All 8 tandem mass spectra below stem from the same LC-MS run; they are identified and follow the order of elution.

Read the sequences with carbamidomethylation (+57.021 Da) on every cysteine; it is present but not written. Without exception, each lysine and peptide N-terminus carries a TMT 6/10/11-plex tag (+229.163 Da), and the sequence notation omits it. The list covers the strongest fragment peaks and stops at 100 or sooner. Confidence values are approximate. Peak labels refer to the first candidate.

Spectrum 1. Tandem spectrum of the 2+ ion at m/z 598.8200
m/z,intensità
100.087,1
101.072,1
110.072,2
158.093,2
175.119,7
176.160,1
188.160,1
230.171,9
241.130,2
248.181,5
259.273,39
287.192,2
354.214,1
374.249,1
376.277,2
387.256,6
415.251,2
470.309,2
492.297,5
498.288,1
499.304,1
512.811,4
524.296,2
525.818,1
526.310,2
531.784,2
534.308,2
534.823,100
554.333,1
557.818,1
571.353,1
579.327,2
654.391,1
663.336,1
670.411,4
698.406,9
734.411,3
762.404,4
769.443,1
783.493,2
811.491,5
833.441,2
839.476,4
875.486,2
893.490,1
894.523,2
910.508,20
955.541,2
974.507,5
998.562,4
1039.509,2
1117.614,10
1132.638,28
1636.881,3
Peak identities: 175.12 [y1], 534.31 [y4], 287.19 [b1], 415.25 [b2], 663.34 [b4], 762.40 [b5], 875.49 [b6], 158.09 [y1-17], 470.31 [y4-64], 498.29 [b3-64], 698.41 [b5-64], 811.49 [b6-64], 387.26 [a2], 734.41 [a5], 101.07 [Q immonium], 230.17 [intact tag]
Sequences that fit:
- GQM(+15.99)TVLM(+15.99)R: highly likely, 90%
Share of listed intensity explained: 17% | Organism: Bacillus subtilis

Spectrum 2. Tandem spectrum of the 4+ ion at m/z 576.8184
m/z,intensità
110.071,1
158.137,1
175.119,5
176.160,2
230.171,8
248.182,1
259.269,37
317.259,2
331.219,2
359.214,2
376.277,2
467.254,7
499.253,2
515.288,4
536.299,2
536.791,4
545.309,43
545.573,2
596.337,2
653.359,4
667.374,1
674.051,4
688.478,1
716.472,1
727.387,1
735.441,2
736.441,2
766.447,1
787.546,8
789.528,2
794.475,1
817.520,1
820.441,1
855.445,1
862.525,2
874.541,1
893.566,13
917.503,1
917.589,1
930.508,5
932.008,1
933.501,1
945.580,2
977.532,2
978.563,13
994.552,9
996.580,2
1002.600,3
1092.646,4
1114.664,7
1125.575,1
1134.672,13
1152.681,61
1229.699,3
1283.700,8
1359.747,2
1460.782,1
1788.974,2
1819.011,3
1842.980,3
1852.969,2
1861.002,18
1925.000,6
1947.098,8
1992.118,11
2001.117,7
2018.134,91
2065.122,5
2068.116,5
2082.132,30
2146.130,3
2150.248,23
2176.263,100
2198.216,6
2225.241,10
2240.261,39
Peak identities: 376.28 [y1], 893.57 [y3], 359.21 [b1], 716.47 [b2], 817.52 [b3], 874.54 [b4], 945.58 [b5], 1002.60 [b6], 331.22 [a1], 688.48 [a2], 789.53 [a3], 917.59 [a5], 230.17 [intact tag]
Sequences that fit:
- EKTGAGM(+15.99)M(+15.99)DCKK: highly likely, 90%
Share of listed intensity explained: 6% | Organism: Bacillus subtilis

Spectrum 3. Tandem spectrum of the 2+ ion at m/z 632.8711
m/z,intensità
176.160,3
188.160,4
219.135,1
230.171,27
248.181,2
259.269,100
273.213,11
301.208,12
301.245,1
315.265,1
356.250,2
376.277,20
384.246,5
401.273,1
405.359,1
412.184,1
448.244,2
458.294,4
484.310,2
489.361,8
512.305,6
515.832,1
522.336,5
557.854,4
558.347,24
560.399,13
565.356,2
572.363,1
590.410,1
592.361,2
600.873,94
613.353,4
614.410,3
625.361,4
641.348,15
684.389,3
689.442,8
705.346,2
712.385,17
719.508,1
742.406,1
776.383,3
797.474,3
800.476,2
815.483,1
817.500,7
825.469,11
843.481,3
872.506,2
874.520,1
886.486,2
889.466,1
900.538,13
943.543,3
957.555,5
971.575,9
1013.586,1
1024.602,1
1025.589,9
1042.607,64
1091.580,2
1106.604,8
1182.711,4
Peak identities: 376.28 [y1], 489.36 [y2], 560.40 [y3], 689.44 [y4], 817.50 [y5], 301.21 [b1], 448.24 [b2], 705.35 [b4], 776.38 [b5], 889.47 [b6], 800.48 [y5-17], 900.54 [y6-64], 384.25 [b2-64], 512.31 [b3-64], 641.35 [b4-64], 712.39 [b5-64], 825.47 [b6-64], 273.21 [a1], 600.87 [prec-64^2+], 230.17 [intact tag]
Sequences that fit:
- AM(+15.99)QEAIK: almost certain, 99%
Share of listed intensity explained: 48% | Organism: Bacillus subtilis

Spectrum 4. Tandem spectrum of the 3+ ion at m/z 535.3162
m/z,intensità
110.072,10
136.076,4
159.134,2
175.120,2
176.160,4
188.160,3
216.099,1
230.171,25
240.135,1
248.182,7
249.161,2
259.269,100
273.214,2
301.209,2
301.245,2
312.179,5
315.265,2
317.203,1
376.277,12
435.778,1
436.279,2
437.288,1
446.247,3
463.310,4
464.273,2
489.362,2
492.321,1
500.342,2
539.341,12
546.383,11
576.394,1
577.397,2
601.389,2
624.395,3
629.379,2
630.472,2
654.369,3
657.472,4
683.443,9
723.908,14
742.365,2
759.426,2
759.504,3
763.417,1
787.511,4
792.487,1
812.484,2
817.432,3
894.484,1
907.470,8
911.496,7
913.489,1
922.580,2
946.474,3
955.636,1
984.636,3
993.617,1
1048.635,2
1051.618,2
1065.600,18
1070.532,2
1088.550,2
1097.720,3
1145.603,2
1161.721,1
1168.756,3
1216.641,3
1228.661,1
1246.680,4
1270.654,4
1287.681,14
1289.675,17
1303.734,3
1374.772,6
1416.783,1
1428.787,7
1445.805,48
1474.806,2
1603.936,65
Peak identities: 376.28 [y1], 539.34 [y2], 654.37 [y3], 817.43 [y4], 946.47 [y5], 1303.73 [y6], 301.21 [b1], 787.51 [b3], 1065.60 [b5], 1228.66 [b6], 273.21 [a1], 630.47 [a2], 1603.94 [prec], 136.08 [Y immonium], 230.17 [intact tag]
Sequences that fit:
- AKEYDYK: highly likely, 90%
Share of listed intensity explained: 30% | Organism: Bacillus subtilis

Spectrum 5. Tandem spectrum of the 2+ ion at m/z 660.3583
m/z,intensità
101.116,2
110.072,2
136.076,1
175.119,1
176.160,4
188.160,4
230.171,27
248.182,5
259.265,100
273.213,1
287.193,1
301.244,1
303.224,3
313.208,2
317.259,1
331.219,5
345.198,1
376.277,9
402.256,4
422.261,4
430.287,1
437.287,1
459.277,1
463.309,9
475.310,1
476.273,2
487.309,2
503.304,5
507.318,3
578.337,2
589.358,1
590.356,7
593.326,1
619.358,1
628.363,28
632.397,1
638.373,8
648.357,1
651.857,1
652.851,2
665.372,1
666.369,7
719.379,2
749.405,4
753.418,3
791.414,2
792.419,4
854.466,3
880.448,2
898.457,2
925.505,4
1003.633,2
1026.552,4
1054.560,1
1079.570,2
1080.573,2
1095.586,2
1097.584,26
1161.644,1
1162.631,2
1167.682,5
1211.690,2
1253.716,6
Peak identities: 376.28 [y1], 507.32 [y2], 331.22 [b1], 402.26 [b2], 503.30 [b3], 666.37 [b4], 590.36 [y3-64], 753.42 [y4-64], 854.47 [y5-64], 925.51 [y6-64], 648.36 [b4-18], 749.41 [b5-64], 880.45 [b6-64], 303.22 [a1], 475.31 [a3], 638.37 [a4], 628.36 [prec-64^2+], 136.08 [Y immonium], 230.17 [intact tag]
Sequences that fit:
- TATYM(+15.99)MK: highly likely, 90%
Share of listed intensity explained: 36% | Organism: Bacillus subtilis

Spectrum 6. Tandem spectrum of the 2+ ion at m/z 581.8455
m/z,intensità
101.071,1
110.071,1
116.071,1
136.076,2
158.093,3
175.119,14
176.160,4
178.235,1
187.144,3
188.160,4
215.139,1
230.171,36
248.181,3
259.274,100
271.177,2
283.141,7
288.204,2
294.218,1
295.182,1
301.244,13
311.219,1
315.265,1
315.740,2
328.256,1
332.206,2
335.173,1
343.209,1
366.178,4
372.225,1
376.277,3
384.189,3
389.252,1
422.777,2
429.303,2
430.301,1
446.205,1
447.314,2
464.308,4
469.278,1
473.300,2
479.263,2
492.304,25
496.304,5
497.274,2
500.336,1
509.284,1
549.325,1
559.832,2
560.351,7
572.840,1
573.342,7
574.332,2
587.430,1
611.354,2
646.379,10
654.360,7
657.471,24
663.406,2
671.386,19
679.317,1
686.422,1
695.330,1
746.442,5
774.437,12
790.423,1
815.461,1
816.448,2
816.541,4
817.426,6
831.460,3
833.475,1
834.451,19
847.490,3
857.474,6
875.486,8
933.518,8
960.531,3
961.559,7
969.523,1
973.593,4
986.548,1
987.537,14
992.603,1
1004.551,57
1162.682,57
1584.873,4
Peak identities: 175.12 [y1], 288.20 [y2], 389.25 [y3], 574.33 [y5], 671.39 [y6], 834.45 [y7], 492.30 [b2], 646.38 [b4], 774.44 [b5], 875.49 [b6], 158.09 [y1-17], 271.18 [y2-17], 372.23 [y3-17], 654.36 [y6-17], 817.43 [y7-17], 857.47 [b6-18], 301.24 [a1], 464.31 [a2], 746.44 [a5], 847.49 [a6], 572.84 [prec-18^2+], 1162.68 [prec], 283.14 [internal PGQ], 384.19 [internal PGQT], 446.21 [internal YPGQ], 497.27 [internal PGQTI], 101.07 [Q immonium], 136.08 [Y immonium], 230.17 [intact tag]
Sequences that fit:
- VYPGQTIR: almost certain, 99%
Share of listed intensity explained: 46% | Organism: Bacillus subtilis

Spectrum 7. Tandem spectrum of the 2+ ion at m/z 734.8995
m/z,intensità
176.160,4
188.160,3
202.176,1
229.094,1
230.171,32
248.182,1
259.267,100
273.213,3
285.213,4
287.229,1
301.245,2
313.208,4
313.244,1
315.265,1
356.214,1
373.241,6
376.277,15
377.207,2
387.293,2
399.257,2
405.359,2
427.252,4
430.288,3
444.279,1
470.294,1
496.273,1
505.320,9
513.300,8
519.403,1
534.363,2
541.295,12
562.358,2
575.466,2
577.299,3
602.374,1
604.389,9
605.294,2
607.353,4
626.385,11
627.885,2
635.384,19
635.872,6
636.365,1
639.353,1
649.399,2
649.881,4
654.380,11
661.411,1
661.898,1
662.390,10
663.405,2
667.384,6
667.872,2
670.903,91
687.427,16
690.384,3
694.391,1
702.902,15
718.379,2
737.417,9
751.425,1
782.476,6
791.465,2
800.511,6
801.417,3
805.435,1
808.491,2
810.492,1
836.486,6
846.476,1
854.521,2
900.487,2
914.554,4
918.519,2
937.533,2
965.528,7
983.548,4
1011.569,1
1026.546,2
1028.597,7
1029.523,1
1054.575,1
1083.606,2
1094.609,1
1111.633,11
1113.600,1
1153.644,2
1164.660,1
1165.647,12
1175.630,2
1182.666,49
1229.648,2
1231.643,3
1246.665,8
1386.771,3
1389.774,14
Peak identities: 376.28 [y1], 505.32 [y2], 604.39 [y3], 751.43 [y4], 377.21 [b1], 605.29 [b3], 718.38 [b4], 687.43 [y4-64], 800.51 [y5-64], 914.55 [y6-64], 1028.60 [y7-64], 427.25 [b2-64], 541.30 [b3-64], 654.38 [b4-64], 801.42 [b5-64], 900.49 [b6-64], 1029.52 [b7-64], 577.30 [a3], 690.38 [a4], 702.90 [prec-64^2+], 230.17 [intact tag]
Sequences that fit:
- M(+15.99)NNLM(+15.99)VEK: highly likely, 90%
Share of listed intensity explained: 24% | Organism: Bacillus subtilis

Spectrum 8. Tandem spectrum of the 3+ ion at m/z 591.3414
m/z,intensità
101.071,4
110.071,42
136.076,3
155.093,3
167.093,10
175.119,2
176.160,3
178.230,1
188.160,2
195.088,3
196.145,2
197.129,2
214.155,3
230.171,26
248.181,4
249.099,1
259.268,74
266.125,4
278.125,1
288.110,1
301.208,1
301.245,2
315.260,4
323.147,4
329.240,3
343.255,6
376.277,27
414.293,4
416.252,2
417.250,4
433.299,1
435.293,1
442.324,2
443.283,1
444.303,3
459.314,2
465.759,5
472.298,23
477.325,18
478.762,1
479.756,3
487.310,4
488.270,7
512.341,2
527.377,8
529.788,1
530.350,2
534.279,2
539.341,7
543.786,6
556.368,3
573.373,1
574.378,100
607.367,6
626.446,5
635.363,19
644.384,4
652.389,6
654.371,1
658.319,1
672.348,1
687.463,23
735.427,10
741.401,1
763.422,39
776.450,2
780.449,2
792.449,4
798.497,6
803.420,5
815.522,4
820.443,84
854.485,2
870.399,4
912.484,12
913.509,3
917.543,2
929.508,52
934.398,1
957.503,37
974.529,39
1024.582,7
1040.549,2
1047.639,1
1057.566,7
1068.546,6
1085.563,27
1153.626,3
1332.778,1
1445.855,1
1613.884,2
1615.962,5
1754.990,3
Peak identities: 376.28 [y1], 477.33 [y2], 574.38 [y3], 687.46 [y4], 815.52 [y5], 343.26 [b1], 472.30 [b2], 635.36 [b3], 763.42 [b4], 820.44 [b5], 957.50 [b6], 1085.56 [b7], 459.31 [y2-18], 556.37 [y3-18], 798.50 [y5-17], 803.42 [b5-17], 534.28 [b7-18^2+], 315.26 [a1], 444.30 [a2], 607.37 [a3], 735.43 [a4], 792.45 [a5], 929.51 [a6], 1057.57 [a7], 167.09 [internal GH-28], 195.09 [internal GH], 266.13 [internal HQ], 323.15 [internal QGH], 101.07 [Q immonium], 110.07 [H immonium], 136.08 [Y immonium], 230.17 [intact tag]
Sequences that fit:
- LEYQGHQLPTK: almost certain, 99%
Share of listed intensity explained: 68% | Organism: Bacillus subtilis

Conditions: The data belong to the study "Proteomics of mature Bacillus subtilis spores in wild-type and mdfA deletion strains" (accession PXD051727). Species: Bacillus subtilis PY79. Experimental condition: strain: PY79; material: mature spores; extract: high pH reversed-phase peptide fraction; fraction: 4. The digesting enzyme was trypsin. Data were collected on Orbitrap Fusion.